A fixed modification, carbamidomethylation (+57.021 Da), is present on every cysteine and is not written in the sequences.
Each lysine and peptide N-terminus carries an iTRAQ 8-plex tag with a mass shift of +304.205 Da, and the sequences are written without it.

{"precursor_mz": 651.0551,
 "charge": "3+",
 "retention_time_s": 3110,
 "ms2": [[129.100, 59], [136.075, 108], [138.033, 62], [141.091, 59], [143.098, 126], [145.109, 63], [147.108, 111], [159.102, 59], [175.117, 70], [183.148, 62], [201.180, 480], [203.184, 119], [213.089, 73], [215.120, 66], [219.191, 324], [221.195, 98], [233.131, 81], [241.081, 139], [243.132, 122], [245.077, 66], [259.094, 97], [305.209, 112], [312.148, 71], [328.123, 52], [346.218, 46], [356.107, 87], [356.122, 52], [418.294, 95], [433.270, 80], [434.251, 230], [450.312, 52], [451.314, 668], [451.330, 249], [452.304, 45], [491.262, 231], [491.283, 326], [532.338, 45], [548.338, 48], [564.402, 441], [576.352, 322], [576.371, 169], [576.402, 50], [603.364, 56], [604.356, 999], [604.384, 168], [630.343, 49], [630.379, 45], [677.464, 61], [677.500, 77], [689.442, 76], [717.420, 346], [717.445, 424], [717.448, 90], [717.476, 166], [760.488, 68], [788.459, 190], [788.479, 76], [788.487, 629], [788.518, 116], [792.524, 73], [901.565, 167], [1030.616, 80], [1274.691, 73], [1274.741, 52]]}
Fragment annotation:
451.314	y1+ +K
564.402	y2+ +L
677.500	y3+ +L
792.524	y4+ +D
434.251	b1+ +E
491.283	b2+ +G
604.356	b3+ +L
717.445	b4+ +I
788.479	b5+ +A
901.565	b6+ +L
1030.616	b7+ +E
1274.691	b9+ +ED
576.371	a3+
760.488	a5+
Candidate: EGLIALEEDLLK, 99%
PTMs: only the fixed ones
Monoisotopic mass: 1950.1499 Da
Backbone bonds with an ion: 11 of 11
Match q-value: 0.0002

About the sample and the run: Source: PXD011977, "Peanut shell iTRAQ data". The sample was sourced from Arachis hypogaea. Sample details: run type: fraction series; material: shell; extract: high-pH reversed-phase peptide fraction; itraq channels: mixed treatment conditions. The proteins were cleaved with trypsin. The peptides were measured on TripleTOF 5600.